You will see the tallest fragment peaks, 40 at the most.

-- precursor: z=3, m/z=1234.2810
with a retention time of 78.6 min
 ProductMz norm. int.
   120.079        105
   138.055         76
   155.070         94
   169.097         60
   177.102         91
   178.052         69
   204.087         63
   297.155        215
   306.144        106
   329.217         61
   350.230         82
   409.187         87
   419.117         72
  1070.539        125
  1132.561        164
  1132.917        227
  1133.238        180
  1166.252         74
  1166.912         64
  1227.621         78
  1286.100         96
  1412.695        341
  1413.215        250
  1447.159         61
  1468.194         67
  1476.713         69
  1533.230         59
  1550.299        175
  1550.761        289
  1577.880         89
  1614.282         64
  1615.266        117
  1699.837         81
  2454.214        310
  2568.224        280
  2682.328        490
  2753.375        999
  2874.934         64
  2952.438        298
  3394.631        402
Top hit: GFTPAQFQAALDEYEELNVWQVNASRTRITFV
How sure: fairly high
Modified residues: none
Molecular formula: C168H250N44O51
Monoisotopic mass: 3699.8322 Da
Precursor error: -3.0 ppm
Explained intensity: 57%
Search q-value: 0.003
From protein: DNA replication licensing factor MCM7 (MCM7, P33993)
Protein's organism: Homo sapiens
Order not fixed by the main ion series: G1-F2, P4-A5, E13-V19, W20-V32
Assignments: F immonium (120.08) | internal PA (169.10) | a2 (177.10) | internal PAQ (297.16) | b3 (306.14) | b11 (1132.56) | y30 3+ (1166.25) | y20 2+ (1227.62) | y24 2+ (1412.70) | y25-NH3 2+ (1468.19) | y25 2+ (1476.71) | y26 2+ (1550.30) | y13 (1577.88) | y27 2+ (1614.28) | y20 (2454.21) | y22 (2682.33) | y23 (2753.38) | y25 (2952.44)

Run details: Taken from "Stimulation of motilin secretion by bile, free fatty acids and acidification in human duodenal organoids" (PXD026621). Source species: Homo sapiens. Sample details: strain: MLN-Venus human duodenal organoid line; material: FACS-sorted duodenal organoid cells; genotype: MLN-Venus reporter knock-in; medium: IF* organoid medium with Notch and MEK inhibitors (DAPT, PD0325901); extract: 6 M guanidine hydrochloride lysis, solid-phase extraction, reduced and alkylated. Proteins were proteolysed with trypsin. Instrument for these spectra: Q Exactive.